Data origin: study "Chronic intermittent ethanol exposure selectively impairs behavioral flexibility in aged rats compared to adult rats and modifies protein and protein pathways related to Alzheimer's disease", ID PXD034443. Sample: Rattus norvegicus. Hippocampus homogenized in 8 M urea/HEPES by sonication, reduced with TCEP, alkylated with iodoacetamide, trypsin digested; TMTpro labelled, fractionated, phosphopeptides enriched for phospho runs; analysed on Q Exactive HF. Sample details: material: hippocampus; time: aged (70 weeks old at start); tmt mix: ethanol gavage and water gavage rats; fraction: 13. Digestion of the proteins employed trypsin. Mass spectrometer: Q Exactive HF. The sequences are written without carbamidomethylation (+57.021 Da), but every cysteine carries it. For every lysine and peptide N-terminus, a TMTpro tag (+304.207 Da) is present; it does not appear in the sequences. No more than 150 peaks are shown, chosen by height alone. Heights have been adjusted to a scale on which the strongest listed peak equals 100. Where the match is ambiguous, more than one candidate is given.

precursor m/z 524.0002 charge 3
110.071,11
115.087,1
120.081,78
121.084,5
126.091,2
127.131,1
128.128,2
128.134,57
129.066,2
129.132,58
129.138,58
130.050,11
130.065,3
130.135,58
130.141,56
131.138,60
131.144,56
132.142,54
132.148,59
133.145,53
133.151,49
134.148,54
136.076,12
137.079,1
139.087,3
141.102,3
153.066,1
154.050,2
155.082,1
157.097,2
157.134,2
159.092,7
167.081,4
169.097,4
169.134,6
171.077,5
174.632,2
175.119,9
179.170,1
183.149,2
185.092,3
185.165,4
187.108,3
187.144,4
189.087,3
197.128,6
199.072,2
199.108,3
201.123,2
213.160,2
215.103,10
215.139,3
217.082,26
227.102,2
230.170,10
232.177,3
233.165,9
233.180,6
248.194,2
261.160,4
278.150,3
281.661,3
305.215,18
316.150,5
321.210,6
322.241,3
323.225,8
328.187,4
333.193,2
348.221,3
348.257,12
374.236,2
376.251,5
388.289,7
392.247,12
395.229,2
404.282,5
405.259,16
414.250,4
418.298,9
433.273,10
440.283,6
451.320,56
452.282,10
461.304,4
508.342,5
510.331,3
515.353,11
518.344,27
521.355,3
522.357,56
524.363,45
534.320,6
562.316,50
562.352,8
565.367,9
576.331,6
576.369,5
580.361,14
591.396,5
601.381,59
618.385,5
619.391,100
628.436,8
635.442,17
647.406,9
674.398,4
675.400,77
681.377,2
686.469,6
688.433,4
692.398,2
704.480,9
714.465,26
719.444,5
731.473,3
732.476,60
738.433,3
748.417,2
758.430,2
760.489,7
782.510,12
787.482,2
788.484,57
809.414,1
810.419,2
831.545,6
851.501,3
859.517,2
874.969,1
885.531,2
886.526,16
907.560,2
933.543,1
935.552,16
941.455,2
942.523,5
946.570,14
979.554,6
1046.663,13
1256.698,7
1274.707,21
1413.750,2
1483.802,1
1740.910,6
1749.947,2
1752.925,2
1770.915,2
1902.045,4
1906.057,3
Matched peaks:
  451.320 y1+ +K
  522.357 y2+ +A
  635.442 y3+ +L
  782.510 y4+ +F
  433.273 b1+ +Q
  562.316 b2+ +E
  675.400 b3+ +L
  788.484 b4+ +I
  935.552 b5+ +F
  534.320 a2+
  647.406 a3+
  760.489 a4+
  907.560 a5+
  120.081 imm. F
  305.215 tag ion
  127.131 reporter
  128.128 reporter
  128.134 reporter
  129.132 reporter
  129.138 reporter
  130.135 reporter
  130.141 reporter
  131.138 reporter
  131.144 reporter
  132.142 reporter
  132.148 reporter
  133.145 reporter
  133.151 reporter
  134.148 reporter
  121.084 imm. F M+1
Suggested sequence: QELIFLAK
Confidence: high, 99%
Modifications: only the fixed ones; Calculated mass: 1568.9787 Da; Intensity explained: 56%